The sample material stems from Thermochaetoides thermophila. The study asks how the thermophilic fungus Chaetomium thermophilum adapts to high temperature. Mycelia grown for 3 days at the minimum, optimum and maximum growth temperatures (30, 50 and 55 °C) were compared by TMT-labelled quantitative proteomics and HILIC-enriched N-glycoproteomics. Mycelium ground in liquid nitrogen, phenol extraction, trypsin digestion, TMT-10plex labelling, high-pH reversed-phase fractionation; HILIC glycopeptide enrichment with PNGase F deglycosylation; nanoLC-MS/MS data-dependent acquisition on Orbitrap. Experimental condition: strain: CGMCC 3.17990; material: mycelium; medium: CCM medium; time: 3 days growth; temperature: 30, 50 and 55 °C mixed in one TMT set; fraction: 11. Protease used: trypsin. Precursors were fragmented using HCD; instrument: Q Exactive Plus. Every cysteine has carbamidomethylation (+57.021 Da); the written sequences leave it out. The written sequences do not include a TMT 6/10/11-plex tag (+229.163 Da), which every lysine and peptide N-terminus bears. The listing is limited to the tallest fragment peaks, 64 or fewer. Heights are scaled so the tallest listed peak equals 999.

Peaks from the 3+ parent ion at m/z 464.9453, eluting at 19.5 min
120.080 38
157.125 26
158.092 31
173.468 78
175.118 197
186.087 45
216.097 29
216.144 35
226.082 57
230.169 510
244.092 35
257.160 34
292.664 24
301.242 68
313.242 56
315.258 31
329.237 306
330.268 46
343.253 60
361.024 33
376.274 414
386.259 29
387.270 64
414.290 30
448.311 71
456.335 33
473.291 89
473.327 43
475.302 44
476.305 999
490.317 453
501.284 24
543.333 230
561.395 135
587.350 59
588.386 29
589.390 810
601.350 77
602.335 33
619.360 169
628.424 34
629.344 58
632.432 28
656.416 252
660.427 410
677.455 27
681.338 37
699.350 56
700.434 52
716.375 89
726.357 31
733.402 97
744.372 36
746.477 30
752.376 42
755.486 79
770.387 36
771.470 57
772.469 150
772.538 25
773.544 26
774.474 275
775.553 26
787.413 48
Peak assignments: [(376.274, "y1 +K"), (490.317, "y2 +N"), (619.360, "y3 +E"), (733.402, "y4 +N"), (329.237, "b1 +V"), (476.305, "b2 +F"), (589.390, "b3 +I"), (660.427, "b4 +A"), (774.474, "b5 +N"), (473.291, "y2-NH3"), (601.350, "y3-H2O"), (602.335, "y3-NH3"), (716.375, "y4-NH3"), (787.413, "y5-NH3"), (301.242, "a1"), (448.311, "a2"), (561.395, "a3"), (632.432, "a4"), (746.477, "a5"), (158.092, "int. AN-CO"), (186.087, "int. AN"), (216.097, "int. NE-CO"), (226.082, "int. NE-H2O"), (244.092, "int. NE"), (120.080, "imm F"), (230.169, "tag ion")]
Ranking:
* VFIANENK, confident, 99%
PTMs: only the fixed ones
Chemical formula: C58[13C]8H107N13[15N]2O17
Calculated monoisotopic mass: 1391.8178 Da
Mass error: -2.7 ppm
Share of listed intensity explained: 71%
From protein: Metalloendopeptidase-like protein (CTHT_0036690, G0S7K9)
Organism: Chaetomium thermophilum
Order taken from the database: none